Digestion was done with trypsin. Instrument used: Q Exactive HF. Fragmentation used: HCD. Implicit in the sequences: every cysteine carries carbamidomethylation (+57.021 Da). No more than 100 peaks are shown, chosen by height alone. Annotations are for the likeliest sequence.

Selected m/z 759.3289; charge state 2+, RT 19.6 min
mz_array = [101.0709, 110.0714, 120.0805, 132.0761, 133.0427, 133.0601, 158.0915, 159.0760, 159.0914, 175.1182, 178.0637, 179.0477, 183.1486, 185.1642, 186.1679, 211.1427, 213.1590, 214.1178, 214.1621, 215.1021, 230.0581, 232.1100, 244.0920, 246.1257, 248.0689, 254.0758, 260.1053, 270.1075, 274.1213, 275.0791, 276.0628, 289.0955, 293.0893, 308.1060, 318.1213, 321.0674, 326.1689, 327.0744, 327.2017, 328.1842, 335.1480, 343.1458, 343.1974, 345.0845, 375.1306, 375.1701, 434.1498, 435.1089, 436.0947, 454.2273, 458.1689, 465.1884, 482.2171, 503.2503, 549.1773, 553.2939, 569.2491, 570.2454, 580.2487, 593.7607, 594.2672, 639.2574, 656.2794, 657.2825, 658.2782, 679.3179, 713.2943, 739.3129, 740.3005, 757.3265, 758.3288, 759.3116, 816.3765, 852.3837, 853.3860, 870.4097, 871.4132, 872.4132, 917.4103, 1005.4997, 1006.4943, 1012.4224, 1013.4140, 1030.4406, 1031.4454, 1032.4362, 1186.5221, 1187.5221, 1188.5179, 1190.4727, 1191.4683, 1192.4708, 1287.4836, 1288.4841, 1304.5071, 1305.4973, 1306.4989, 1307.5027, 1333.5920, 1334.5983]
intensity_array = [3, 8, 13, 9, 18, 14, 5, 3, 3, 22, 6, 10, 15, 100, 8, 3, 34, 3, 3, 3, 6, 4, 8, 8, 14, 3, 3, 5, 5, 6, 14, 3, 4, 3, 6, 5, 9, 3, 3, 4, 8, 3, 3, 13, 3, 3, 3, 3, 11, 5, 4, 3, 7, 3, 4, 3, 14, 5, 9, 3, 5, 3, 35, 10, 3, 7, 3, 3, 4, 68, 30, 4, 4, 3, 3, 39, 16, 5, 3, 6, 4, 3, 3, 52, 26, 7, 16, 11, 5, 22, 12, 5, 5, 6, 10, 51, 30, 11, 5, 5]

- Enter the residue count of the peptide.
  12 residues long.

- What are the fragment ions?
  F immonium at 120.08; C(cam) immonium at 133.04; y(1)-NH3 at 158.09; y(1) at 175.12; a(2) at 185.16; a(2)+i at 186.17; b(2) at 213.16; b(2)+i at 214.16; internal-VN[+0.9840] at 215.10; internal-CL-CO at 246.13; internal-N[+0.9840]C-CO at 248.07; internal-CL at 274.12; internal-N[+0.9840]C at 276.06; internal-FC at 308.11; y(2)-NH3 at 318.12; internal-CC at 321.07; b(3) at 328.18; y(2) at 335.15; internal-VN[+0.9840]C at 375.13; internal-CLT at 375.17; internal-CCL at 434.15; internal-N[+0.9840]CC at 436.09; y(3)-NH3 at 465.19; y(3) at 482.22; internal-N[+0.9840]CCL at 549.18; y(4) at 569.25; y(5)-NH3 at 639.26; y(5) at 656.28; y(5)+i at 657.28; y(6)-H2O at 739.31; y(6)-NH3 at 740.30; y(6) at 757.33; y(6)+i at 758.33; y(7) at 870.41; y(7)+i at 871.41; y(7)+2i at 872.41; y(8)-H2O at 1012.42; y(8)-NH3 at 1013.41; y(8) at 1030.44; y(8)+i at 1031.45; y(9) at 1190.47; y(9)+i at 1191.47; y(9)+2i at 1192.47; y(10)-H2O at 1287.48; y(10)-H2O+i at 1288.48; y(10) at 1305.50; y(10)+i at 1306.50; y(10)+2i at 1307.50

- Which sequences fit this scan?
  - LVN[+0.9840]CCLTSSFCR (confidence 99%)

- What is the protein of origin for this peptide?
  NACHT, LRR and PYD domains-containing protein 3 (Nlrp3, Q8R4B8), residues 717 to 728.

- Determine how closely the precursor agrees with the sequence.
  Computed m/z 759.3309, giving -2.6 ppm error.

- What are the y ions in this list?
  y1, y2, y3, y4, y5, y6, y7, y8, y9 and y10.

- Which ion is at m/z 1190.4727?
  The ion at m/z 1190.4727 is y(9), corresponding to the last 9 residues (CCLTSSFCR), charge 1+.